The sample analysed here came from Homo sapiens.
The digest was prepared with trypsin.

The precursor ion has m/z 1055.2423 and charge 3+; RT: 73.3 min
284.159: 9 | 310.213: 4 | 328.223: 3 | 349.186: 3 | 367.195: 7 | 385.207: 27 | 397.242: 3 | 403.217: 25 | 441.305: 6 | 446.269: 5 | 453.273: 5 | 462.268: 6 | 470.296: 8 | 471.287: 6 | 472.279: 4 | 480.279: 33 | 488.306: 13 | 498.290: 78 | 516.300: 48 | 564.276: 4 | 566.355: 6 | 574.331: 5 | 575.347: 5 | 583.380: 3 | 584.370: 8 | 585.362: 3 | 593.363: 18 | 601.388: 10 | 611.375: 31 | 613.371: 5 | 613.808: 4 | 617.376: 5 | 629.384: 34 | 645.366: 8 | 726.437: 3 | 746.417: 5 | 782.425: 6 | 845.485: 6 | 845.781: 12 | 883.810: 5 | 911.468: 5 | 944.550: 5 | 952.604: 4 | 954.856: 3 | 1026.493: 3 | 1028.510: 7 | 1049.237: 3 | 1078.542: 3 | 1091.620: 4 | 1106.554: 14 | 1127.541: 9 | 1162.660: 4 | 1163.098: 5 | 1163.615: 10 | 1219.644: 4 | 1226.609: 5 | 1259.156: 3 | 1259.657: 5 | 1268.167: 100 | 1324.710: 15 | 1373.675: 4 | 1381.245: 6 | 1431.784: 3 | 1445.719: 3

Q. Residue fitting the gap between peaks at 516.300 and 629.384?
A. That is a gap of 113.084, so it matches leucine or isoleucine (L/I) (residue mass 113.084).

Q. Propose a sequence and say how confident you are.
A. {"STLTLIPLLGVHEVVFAFVTDEHAQGTLR": "99%"}

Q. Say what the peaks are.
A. 284.159 is b3-H2O, 310.213 is LTL-H2O internal, 328.223 is LTL internal, 385.207 is b4-H2O, 403.217 is b4, 441.305 is LTLI internal, 446.269 is y4, 488.306 is a5, 498.290 is b5-H2O, 516.300 is b5, 564.276 is y10++, 574.331 is y5, 601.388 is a6, 611.375 is b6-H2O, 613.808 is y11++, 617.376 is PLLGVH internal, 629.384 is b6, 645.366 is y6, 726.437 is b7, 782.425 is y7, 911.468 is y8, 952.604 is b9, 954.856 is y26+++, 1026.493 is y9, 1028.510 is y18++, 1049.237 is precursor-H2O+++, 1106.554 is y20++, 1127.541 is y10, 1163.098 is y21++, 1219.644 is y22++, 1226.609 is y11, 1259.156 is y23-H2O++, 1259.657 is y23-NH3++, 1268.167 is y23++, 1324.710 is y24++, 1373.675 is y12, 1381.245 is y25++, 1431.784 is y26++